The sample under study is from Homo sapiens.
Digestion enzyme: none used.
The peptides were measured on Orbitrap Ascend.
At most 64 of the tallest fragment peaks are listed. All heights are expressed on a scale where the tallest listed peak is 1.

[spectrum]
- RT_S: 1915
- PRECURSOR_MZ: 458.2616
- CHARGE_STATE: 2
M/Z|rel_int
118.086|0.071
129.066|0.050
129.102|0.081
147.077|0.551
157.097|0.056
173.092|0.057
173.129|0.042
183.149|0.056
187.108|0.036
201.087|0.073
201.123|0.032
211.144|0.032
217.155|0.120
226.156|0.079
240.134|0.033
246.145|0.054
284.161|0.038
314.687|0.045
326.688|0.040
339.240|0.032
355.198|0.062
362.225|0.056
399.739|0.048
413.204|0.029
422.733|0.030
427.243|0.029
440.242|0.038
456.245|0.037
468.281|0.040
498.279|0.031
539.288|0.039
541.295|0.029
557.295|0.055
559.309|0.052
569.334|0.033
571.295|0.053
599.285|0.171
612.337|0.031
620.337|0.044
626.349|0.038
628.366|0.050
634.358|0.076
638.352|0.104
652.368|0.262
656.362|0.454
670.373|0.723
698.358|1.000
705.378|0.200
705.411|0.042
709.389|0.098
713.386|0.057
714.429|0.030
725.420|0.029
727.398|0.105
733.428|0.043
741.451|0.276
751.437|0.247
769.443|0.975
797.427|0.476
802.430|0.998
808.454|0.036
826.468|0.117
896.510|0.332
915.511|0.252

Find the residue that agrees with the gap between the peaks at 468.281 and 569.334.
Difference 101.053, in line with threonine (T) (residue mass 101.048).

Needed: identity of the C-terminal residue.
Alanine, i.e. A.

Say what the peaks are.
m/z 147.077: y2 +GA
m/z 246.145: y3 +V
m/z 705.378: y7
m/z 802.430: y8 +P
m/z 211.144: b2 +LP
m/z 339.240: b3 +K
m/z 468.281: b4 +E
m/z 569.334: b5 +T
m/z 670.373: b6 +T
m/z 769.443: b7 +V
m/z 826.468: b8 +G
m/z 129.066: y2-18
m/z 652.368: b6-18
m/z 326.688: b6-18^2
m/z 751.437: b7-18
m/z 808.454: b8-18
m/z 183.149: a2
m/z 741.451: a7
m/z 915.511: parent
m/z 129.102: int(VG-28)
m/z 157.097: int(VG)
m/z 173.129: int(TV-28)
m/z 201.123: int(TV)
m/z 226.156: int(PK)
m/z 355.198: int(PKE)
m/z 456.245: int(PKET)
m/z 557.295: int(PKETT)
m/z 656.362: int(PKETTV)

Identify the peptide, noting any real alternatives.
LPKETTVGA
Posterior probability: 0.99
Looks chimeric with: AENRGAVVV (2+), giving y1 118.086, b2 201.087, y2 217.155, b6 599.285, b7 698.358, y7 714.429, b8 797.427